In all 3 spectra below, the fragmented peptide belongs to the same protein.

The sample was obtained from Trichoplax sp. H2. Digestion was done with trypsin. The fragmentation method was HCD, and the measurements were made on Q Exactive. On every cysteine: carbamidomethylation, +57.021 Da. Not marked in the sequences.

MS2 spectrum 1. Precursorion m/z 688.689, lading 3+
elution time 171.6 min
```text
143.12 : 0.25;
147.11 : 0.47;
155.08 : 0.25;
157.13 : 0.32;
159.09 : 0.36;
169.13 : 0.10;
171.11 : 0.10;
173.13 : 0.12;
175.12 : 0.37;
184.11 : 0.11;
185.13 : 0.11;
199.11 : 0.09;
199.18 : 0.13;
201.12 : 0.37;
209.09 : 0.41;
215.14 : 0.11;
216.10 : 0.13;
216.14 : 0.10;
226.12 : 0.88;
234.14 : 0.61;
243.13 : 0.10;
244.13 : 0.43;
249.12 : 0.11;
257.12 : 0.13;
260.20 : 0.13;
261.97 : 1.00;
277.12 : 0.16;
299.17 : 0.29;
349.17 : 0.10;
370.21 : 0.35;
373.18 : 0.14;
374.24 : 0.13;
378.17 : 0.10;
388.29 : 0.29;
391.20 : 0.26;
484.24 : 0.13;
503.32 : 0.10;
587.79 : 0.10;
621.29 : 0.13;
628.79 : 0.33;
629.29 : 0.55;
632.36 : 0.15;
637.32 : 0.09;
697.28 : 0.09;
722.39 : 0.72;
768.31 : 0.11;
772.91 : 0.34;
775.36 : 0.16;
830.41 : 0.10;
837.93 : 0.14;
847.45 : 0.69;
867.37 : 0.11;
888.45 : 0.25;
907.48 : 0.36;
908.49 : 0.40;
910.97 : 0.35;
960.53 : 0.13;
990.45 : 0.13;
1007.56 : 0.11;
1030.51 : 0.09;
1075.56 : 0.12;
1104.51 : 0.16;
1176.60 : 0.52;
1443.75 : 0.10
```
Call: DKFETPGITDLSQEDKLK - 99%
Assignments:
```text
143.12 : 0.25 int(GI-CO);
147.11 : 0.47 y1;
155.08 : 0.25 int(PG);
157.13 : 0.32 none;
159.09 : 0.36 none;
169.13 : 0.10 none;
171.11 : 0.10 int(GI);
173.13 : 0.12 int(LS-CO);
175.12 : 0.37 none;
184.11 : 0.11 none;
185.13 : 0.11 none;
199.11 : 0.09 int(TP);
199.18 : 0.13 none;
201.12 : 0.37 int(LS);
209.09 : 0.41 none;
215.14 : 0.11 int(IT);
216.10 : 0.13 int(SQ);
216.14 : 0.10 a2;
226.12 : 0.88 b2-H2O;
234.14 : 0.61 none;
243.13 : 0.10 none;
244.13 : 0.43 b2;
249.12 : 0.11 int(FE-CO);
257.12 : 0.13 none;
260.20 : 0.13 y2;
261.97 : 1.00 none;
277.12 : 0.16 int(FE);
299.17 : 0.29 none;
349.17 : 0.10 none;
370.21 : 0.35 none;
373.18 : 0.14 b3-H2O;
374.24 : 0.13 none;
378.17 : 0.10 int(FET);
388.29 : 0.29 y3;
391.20 : 0.26 b3;
484.24 : 0.13 int(PGITD);
503.32 : 0.10 y4;
587.79 : 0.10 none;
621.29 : 0.13 b5;
628.79 : 0.33 none;
629.29 : 0.55 none;
632.36 : 0.15 y5;
637.32 : 0.09 none;
697.28 : 0.09 none;
722.39 : 0.72 y13++;
768.31 : 0.11 none;
772.91 : 0.34 y14++;
775.36 : 0.16 b7;
830.41 : 0.10 none;
837.93 : 0.14 none;
847.45 : 0.69 y7;
867.37 : 0.11 none;
888.45 : 0.25 b8;
907.48 : 0.36 none;
908.49 : 0.40 none;
910.97 : 0.35 y16++;
960.53 : 0.13 y8;
990.45 : 0.13 none;
1007.56 : 0.11 none;
1030.51 : 0.09 none;
1075.56 : 0.12 y9;
1104.51 : 0.16 b10;
1176.60 : 0.52 y10;
1443.75 : 0.10 y13
```

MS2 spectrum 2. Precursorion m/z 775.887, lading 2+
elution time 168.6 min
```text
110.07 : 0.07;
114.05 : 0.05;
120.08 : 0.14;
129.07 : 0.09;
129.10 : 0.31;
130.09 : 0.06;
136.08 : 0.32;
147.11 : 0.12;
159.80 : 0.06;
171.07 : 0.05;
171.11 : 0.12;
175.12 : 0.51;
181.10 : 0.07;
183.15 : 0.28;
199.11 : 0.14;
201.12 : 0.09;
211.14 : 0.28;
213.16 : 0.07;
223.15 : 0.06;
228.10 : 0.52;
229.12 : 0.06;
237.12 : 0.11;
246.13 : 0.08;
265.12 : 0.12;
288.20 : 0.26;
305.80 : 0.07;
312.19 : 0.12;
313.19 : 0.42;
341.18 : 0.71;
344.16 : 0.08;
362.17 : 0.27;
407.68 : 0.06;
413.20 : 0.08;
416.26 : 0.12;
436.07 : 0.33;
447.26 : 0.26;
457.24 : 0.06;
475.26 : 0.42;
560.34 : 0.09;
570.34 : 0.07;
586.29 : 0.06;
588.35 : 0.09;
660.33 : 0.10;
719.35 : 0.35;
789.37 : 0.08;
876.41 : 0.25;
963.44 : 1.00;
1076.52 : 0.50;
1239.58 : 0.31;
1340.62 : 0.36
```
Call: LPTYISSEEDLQR - 99%
Assignments:
```text
110.07 : 0.07 none;
114.05 : 0.05 none;
120.08 : 0.14 none;
129.07 : 0.09 none;
129.10 : 0.31 none;
130.09 : 0.06 none;
136.08 : 0.32 imm(Y);
147.11 : 0.12 none;
159.80 : 0.06 none;
171.07 : 0.05 none;
171.11 : 0.12 int(PT-CO);
175.12 : 0.51 y1;
181.10 : 0.07 int(PT-H2O);
183.15 : 0.28 a2;
199.11 : 0.14 int(PT);
201.12 : 0.09 int(IS);
211.14 : 0.28 b2;
213.16 : 0.07 none;
223.15 : 0.06 none;
228.10 : 0.52 none;
229.12 : 0.06 int(DL);
237.12 : 0.11 int(TY-CO);
246.13 : 0.08 none;
265.12 : 0.12 int(TY);
288.20 : 0.26 none;
305.80 : 0.07 none;
312.19 : 0.12 b3;
313.19 : 0.42 none;
341.18 : 0.71 none;
344.16 : 0.08 int(PTY-H2O);
362.17 : 0.27 int(PTY);
407.68 : 0.06 none;
413.20 : 0.08 none;
416.26 : 0.12 y3;
436.07 : 0.33 none;
447.26 : 0.26 a4;
457.24 : 0.06 b4-H2O;
475.26 : 0.42 b4;
560.34 : 0.09 a5;
570.34 : 0.07 b5-H2O;
586.29 : 0.06 none;
588.35 : 0.09 b5;
660.33 : 0.10 y5;
719.35 : 0.35 y12++;
789.37 : 0.08 y6;
876.41 : 0.25 y7;
963.44 : 1.00 y8;
1076.52 : 0.50 y9;
1239.58 : 0.31 y10;
1340.62 : 0.36 y11
```

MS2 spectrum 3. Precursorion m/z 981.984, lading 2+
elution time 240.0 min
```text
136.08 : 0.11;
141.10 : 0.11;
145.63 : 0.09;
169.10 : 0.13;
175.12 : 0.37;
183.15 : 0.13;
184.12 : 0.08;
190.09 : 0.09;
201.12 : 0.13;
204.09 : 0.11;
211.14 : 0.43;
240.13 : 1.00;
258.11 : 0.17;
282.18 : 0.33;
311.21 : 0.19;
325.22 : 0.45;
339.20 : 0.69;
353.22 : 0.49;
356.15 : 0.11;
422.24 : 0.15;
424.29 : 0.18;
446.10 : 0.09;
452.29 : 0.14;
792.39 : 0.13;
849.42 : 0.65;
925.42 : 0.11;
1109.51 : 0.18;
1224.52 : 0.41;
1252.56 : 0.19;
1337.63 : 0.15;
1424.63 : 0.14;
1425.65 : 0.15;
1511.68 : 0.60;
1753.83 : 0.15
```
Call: LPAAVSSLDEMGPGTSFQR - 99%
Assignments:
```text
136.08 : 0.11 none;
141.10 : 0.11 int(PA-CO);
145.63 : 0.09 none;
169.10 : 0.13 int(PA);
175.12 : 0.37 y1;
183.15 : 0.13 a2;
184.12 : 0.08 none;
190.09 : 0.09 none;
201.12 : 0.13 int(SL);
204.09 : 0.11 none;
211.14 : 0.43 b2;
240.13 : 1.00 int(PAA);
258.11 : 0.17 none;
282.18 : 0.33 b3;
311.21 : 0.19 none;
325.22 : 0.45 a4;
339.20 : 0.69 int(PAAV);
353.22 : 0.49 b4;
356.15 : 0.11 none;
422.24 : 0.15 none;
424.29 : 0.18 a5;
446.10 : 0.09 none;
452.29 : 0.14 b5;
792.39 : 0.13 y7;
849.42 : 0.65 y8;
925.42 : 0.11 y18++;
1109.51 : 0.18 y10;
1224.52 : 0.41 y11;
1252.56 : 0.19 none;
1337.63 : 0.15 y12;
1424.63 : 0.14 y13;
1425.65 : 0.15 none;
1511.68 : 0.60 y14;
1753.83 : 0.15 none
```

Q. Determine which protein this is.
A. 2-oxoglutarate dehydrogenase, mitochondrial (TRIADDRAFT_23841, B3RW26, Trichoplax adhaerens).

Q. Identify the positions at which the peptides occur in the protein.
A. LPTYISSEEDLQR (142-154), DKFETPGITDLSQEDKLK (206-223), LPAAVSSLDEMGPGTSFQR (834-852).

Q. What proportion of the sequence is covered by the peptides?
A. 5% (50 of 988 residues).